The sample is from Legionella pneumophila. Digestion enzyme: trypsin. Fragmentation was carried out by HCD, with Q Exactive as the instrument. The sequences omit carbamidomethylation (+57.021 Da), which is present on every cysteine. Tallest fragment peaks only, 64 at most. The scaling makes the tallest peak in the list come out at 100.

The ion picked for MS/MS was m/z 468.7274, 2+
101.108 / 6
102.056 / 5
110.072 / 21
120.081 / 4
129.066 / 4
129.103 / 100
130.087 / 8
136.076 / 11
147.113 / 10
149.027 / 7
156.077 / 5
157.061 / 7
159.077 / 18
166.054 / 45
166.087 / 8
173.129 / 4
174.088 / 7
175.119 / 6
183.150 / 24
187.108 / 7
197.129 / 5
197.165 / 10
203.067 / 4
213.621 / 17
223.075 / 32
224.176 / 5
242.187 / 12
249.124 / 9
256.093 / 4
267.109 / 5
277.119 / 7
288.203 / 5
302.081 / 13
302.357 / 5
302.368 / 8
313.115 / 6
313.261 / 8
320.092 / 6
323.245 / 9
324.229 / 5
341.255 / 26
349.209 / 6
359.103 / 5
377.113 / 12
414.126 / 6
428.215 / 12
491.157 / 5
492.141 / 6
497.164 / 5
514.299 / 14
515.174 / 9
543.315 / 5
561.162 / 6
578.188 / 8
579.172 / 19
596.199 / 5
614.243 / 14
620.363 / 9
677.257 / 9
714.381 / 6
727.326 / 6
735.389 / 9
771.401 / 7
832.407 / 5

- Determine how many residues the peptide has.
  The peptide has 9 residues.

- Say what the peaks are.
  101.11 = a1 | 102.06 = y1-CH4SO | 159.08 = y2-CH4SO | 166.05 = y1 | 223.08 = y2 | 224.18 = b2-H2O | 242.19 = b2 | 313.26 = a3 | 320.09 = y3-NH3 | 323.25 = b3-H2O | 324.23 = b3-NH3 | 341.26 = b3 | 377.11 = y4-NH3 | 491.16 = y5-H2O | 492.14 = y5-NH3 | 543.32 = b5 | 578.19 = y6-H2O | 579.17 = y6-NH3 | 596.20 = y6 | 677.26 = y7-H2O | 714.38 = b7 | 771.40 = b8

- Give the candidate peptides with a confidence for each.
  KIVSDGNGM[Oxidation]
Match probability: 0.99
Other possibilities: none close

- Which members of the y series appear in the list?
  y1, y2 and y6.

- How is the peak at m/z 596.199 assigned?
  mz=596.199; ion=y6; description=the last 6 residues (SDGNGM), charge 1+

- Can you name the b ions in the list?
  b2, b3, b5, b7 and b8.

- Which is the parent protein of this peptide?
  Lysozyme C (LYZ, P00698, Gallus gallus), residues 115 to 123.